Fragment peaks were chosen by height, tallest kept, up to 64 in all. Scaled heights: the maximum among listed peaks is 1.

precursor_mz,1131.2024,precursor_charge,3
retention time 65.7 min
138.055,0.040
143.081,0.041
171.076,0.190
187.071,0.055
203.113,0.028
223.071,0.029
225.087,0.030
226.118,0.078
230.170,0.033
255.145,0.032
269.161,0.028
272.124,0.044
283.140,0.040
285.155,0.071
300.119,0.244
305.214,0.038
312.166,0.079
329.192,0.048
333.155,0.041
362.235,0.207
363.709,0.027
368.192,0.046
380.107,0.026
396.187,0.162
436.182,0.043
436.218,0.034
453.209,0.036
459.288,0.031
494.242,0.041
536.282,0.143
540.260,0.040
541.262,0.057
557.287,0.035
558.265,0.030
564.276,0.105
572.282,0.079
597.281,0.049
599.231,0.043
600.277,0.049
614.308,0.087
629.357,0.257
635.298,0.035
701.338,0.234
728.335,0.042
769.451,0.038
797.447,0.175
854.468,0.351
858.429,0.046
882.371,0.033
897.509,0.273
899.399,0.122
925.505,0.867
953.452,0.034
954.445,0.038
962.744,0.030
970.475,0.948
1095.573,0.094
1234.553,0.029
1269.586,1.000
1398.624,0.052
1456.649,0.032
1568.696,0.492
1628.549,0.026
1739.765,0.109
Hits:
#1 (+304.21)-GPP(+15.99)GPAGAP(+15.99)GPQGFQGNP(+15.99)GEP(+15.99)GEP(+15.99)GVSGPMGPR - fair, 70%
Peak annotations:
  329.192 y3
  557.287 y5
  614.308 y6
  701.338 y7
  970.475 y10
  1269.586 y13
  635.298 y13^2
  1398.624 y14
  728.335 y15^2
  1568.696 y16
  1739.765 y18
  362.235 b1
  459.288 b2
  629.357 b4
  797.447 b6
  854.468 b7
  925.505 b8
  1095.573 b10
  255.145 y2-NH3
  312.166 y3-NH3
  540.260 y5-NH3
  597.281 y6-NH3
  953.452 y10-NH3
  541.262 y11-H2O^2
  769.451 a6
  897.509 a8
  143.081 int. P(+15.99)G-CO
  171.076 int. P(+15.99)G
  187.071 int. GE
  226.118 int. PQ
  283.140 int. GPQ
  300.119 int. P(+15.99)GE
  333.155 int. QGF
  396.187 int. P(+15.99)GPQ
  436.218 int. PP(+15.99)GPA
  453.209 int. P(+15.99)GPQG
  558.265 int. PQGFQ
  599.231 int. P(+15.99)GEP(+15.99)GE
  600.277 int. P(+15.99)GPQGF
  305.214 tag ion

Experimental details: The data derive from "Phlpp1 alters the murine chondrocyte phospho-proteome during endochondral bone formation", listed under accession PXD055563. Species sampled: Mus musculus. Conditions of this sample: material: chondrocytes; extract: total protein (unenriched); fraction: 05. Peptides were generated by digestion with trypsin. These spectra were measured on Orbitrap Fusion Lumos.